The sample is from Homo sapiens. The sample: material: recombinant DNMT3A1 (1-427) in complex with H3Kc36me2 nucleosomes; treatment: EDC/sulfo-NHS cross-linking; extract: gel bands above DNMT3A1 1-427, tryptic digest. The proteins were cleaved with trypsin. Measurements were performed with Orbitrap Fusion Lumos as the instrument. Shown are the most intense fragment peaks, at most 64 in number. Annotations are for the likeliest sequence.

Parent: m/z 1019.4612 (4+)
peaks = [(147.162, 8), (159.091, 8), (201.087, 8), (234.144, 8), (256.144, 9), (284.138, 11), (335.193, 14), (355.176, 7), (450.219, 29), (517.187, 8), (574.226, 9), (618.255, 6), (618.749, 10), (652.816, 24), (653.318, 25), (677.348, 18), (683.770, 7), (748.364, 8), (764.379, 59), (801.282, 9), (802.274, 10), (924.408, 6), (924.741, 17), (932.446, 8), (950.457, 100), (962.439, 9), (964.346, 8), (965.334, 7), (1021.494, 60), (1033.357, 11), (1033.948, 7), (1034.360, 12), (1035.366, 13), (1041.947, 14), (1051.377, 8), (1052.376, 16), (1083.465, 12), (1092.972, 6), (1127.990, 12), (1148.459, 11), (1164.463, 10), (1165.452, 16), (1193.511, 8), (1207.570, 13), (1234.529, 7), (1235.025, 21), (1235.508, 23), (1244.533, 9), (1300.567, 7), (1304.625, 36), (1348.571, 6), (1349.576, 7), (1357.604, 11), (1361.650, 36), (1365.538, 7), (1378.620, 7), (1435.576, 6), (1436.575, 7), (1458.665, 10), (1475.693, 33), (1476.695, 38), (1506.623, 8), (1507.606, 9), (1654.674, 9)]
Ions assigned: 234.144 y2 +SK, 335.193 y3 +T, 450.219 y4 +D, 677.348 y6 +NI, 764.379 y7 +S, 950.457 y8 +W, 1021.494 y9 +A, 1207.570 y10 +W, 1304.625 y11 +P, 652.816 y11(2+), 1361.650 y12 +G, 1475.693 y13 +N, 802.274 b7, 965.334 b8 +Y, 1052.376 b9 +S, 1165.452 b10 +I, 618.749 b11(2+) +A, 1365.538 b12 +E, 1436.575 b13 +A, 1507.606 b14 +A, 1654.674 b15 +F, 1041.947 b19(2+), 1127.990 b21(2+) +TA, 1193.511 b22(2+) +M, 1300.567 b24(2+) +TI, 1357.604 b25(2+) +N, 924.408 b26(3+) +G, 932.446 y8-H2O, 1458.665 y13-NH3, 1034.360 b9-H2O, 574.226 b10-H2O(2+), 1083.465 b20-H2O(2+), 1235.025 b23-H2O(2+), 1235.508 b23-NH3(2+), 1348.571 b25-H2O(2+), 201.087 internal AE, 256.144 internal PW-CO, 284.138 internal PW, 355.176 internal PWA, 159.091 W immonium, 653.318 y11(2+) 13C, 924.741 b26(3+) 13C, 1035.366 b9-H2O 13C, 1476.695 y13 13C
Proposed peptide: HM(ox)N(deam)ADTDYSIAEAAFNKGETAMTINGPWAWSNIDTSK - 70%; else HM(ox)NADTDYSIAEAAFN(deam)KGETAMTINGPWAWSNIDTSK - 10%
The doubt is over which residue is modified.